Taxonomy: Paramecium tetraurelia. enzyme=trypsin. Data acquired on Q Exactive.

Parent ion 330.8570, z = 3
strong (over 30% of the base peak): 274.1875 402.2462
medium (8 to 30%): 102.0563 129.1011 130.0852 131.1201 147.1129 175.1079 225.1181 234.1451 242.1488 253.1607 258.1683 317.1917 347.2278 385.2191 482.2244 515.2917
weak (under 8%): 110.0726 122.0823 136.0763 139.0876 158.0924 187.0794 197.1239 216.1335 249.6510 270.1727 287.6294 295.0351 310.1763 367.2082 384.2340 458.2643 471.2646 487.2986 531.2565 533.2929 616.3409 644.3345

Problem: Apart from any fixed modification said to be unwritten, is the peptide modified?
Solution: No.

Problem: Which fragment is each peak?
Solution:
- imm(E), 102.06
- y1-H2O+, 129.10
- y1-NH3+, 130.09
- y1+, 147.11
- y2-H2O+, 216.13
- y2+, 234.15
- y3+, 347.23
- b4+, 458.26
- a5+, 487.30
- b5+, 515.29
- y5+, 533.29
- a6+, 616.34
- b6+, 644.33

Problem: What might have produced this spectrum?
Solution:
1. IRSTGELSK (prob. 99%)

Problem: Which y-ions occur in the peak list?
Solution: y1, y2, y3 and y5.